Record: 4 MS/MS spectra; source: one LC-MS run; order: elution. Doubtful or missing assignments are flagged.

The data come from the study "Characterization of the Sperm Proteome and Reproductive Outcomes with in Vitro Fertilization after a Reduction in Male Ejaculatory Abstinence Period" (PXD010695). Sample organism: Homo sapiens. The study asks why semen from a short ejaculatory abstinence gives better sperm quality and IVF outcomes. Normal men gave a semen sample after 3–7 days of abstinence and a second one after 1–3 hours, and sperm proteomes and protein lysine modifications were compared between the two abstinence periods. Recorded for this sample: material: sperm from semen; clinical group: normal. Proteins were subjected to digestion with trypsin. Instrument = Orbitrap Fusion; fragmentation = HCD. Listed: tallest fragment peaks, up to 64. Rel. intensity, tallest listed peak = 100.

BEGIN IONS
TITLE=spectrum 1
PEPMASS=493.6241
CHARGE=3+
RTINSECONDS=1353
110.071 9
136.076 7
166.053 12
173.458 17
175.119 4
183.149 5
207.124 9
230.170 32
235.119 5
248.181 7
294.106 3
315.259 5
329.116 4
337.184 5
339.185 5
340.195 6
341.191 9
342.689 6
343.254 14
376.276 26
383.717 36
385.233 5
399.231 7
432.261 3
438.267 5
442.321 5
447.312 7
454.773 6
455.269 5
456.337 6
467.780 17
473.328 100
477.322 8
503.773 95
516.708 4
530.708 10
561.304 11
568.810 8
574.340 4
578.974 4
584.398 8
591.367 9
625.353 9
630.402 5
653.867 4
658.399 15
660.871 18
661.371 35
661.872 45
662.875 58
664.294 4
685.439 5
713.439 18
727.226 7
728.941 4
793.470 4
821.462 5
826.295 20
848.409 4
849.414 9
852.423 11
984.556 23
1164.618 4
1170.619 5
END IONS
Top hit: [+229.1629]-ILQEGVDPK[+229.1629] + a sodium ion in place of a proton (+21.982 Da) (site open)
Match probability: 0.90
Source protein: Trifunctional enzyme subunit alpha, mitochondrial (HADHA, P40939) | Protein positions: 561-569 | Neutral mass: 1477.850 Da
What each peak is: y2 473.33, y5²⁺ 383.72, cleaved tag 230.17, y1 376.28, b4 713.44, b1 343.25, y8²⁺ 568.81, b3 584.40, b2 456.34, a1 315.26, internal GVD[+21.9819] 294.11

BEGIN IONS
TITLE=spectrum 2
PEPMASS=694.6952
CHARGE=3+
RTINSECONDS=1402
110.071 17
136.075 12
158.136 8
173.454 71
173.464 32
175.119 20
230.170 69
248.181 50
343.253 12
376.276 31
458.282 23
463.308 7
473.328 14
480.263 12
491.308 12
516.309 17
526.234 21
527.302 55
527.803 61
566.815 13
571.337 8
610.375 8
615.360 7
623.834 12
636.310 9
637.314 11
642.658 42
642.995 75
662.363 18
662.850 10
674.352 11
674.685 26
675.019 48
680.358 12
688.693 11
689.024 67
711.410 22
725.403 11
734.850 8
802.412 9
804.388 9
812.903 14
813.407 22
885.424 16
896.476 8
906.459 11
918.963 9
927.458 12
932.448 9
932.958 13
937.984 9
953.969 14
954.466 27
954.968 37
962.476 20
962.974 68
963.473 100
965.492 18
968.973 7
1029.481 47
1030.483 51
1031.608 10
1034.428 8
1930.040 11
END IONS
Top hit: not identified
Neutral mass: 2081.064 Da

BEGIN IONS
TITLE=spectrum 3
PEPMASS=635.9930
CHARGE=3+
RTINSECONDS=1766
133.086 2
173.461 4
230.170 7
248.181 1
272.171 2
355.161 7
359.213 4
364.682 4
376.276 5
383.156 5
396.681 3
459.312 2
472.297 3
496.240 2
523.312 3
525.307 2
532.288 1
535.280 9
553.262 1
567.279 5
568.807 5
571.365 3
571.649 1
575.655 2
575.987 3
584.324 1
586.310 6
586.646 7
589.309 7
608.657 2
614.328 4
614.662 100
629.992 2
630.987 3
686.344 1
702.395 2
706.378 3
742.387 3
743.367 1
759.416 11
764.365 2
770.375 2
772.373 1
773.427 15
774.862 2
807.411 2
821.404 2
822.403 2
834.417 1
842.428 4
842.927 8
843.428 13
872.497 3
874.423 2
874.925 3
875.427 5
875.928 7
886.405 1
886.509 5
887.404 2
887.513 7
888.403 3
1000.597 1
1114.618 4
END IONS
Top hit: [+229.1629]-EIVSDLIDSC[+57.0215]M[+15.9949]K[+229.1629] with a sodium ion in place of a proton (+21.982 Da); the site is not settled
Match probability: 0.40
Neutral mass: 1904.957 Da
What each peak is: prec-CH4SO³⁺ 614.66, b5 773.43, y7-CH4SO²⁺ 535.28, cleaved tag 230.17, y1 376.28, y7²⁺ 567.28, b6 886.51, b1 359.21, y4-CH4SO 706.38, b3 571.37, b2 472.30, y2 523.31, y2-CH4SO 459.31, prec-H2O³⁺ 629.99, y4 770.38

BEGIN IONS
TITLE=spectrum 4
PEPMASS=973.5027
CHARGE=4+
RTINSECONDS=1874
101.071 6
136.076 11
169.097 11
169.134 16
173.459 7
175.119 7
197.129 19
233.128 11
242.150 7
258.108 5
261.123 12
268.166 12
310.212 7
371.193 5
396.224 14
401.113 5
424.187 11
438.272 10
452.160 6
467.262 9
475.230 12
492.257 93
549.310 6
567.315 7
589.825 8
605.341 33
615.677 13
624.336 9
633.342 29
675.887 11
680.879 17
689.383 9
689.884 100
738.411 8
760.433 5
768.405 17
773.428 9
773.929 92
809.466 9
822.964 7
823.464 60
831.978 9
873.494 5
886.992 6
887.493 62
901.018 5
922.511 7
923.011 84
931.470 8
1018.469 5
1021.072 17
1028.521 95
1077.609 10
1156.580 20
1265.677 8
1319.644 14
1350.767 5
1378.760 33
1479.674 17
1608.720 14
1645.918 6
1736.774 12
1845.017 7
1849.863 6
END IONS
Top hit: [+229.1629]-K[+229.1629]C[+57.0215]C[+57.0215]GLTSLPAVQAPVIQEC[+57.0215]YQPYYLPGYR as its M+1 isotope
Match probability: 0.99
Modified residues: a TMT 6/10/11-plex tag on the N-terminus, a TMT 6/10/11-plex tag on K1, carbamidomethylation on C2, carbamidomethylation on C3 and carbamidomethylation on C19 | Calculated monoisotopic mass: 3888.9771 Da | Matched intensity: 89% | Source protein: Tektin-5 (TEKT5, Q96M29) | Protein positions: 17-45 | Neutral mass: 3889.982 Da (M+1 peak)
What each peak is: b8²⁺ 689.88, y8 1028.52, y4 492.26, b10²⁺ 773.93, b13²⁺ 923.01, b12²⁺ 887.49, b11²⁺ 823.46, b8 1378.76, y5 605.34, b7²⁺ 633.34, y9 1156.58, internal PV 197.13, y6 768.41, y11 1479.67, b15²⁺ 1021.07, b8-H2O²⁺ 680.88, internal PV-CO 169.13, internal PAVQ 396.22, y10 1319.64, y12 1608.72, y13 1736.77, internal PAV 268.17, internal PY 261.12, y4-NH3 475.23, internal PA 169.10, internal PY-CO 233.13, imm. Y 136.08, internal PYY 424.19, internal PVIQ 438.27, internal PAVQA 467.26, b7-H2O²⁺ 624.34, b9²⁺ 738.41, b7 1265.68, b6²⁺ 589.83, y7 931.47, internal PVIQE 567.32, internal PVI 310.21, y1 175.12, internal IQ 242.15, b13 1845.02, b11 1645.92, internal C[+57.0215]YQ 452.16, imm. Q 101.07, y14 1849.86, internal QE 258.11, a8 1350.77, internal IQE 371.19